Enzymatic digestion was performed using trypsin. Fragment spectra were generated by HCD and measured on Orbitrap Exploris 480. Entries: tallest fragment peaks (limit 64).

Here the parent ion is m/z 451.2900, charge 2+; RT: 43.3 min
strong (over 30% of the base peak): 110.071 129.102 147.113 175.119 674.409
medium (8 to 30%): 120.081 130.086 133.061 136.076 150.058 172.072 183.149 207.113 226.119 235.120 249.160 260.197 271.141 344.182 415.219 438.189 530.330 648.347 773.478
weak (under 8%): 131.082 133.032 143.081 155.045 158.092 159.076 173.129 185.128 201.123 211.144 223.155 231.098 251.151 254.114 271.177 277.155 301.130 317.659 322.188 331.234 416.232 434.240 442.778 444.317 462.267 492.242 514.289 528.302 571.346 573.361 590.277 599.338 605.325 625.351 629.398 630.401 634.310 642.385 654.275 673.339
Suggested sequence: KVTELALK
Match confidence: near certain, 99%
Next best: none
Mods: none
Formula: C41H76N10O12
Calculated monoisotopic mass: 900.5644 Da
Precursor mass error: +1.1 ppm
Explained intensity: 43%
Backbone bonds with an ion: 7 of 7
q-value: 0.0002
Order not shown by the fragments: none
Assigned peaks: 147.113 y1, 260.197 y2, 331.234 y3, 444.317 y4, 573.361 y5, 674.409 y6, 773.478 y7, 571.346 b5, 642.385 b6, 129.102 y1-H2O, 130.086 y1-NH3, 211.144 b2-NH3, 625.351 b6-NH3, 442.778 p-NH3++, 344.182 int TEL, 415.219 int TELA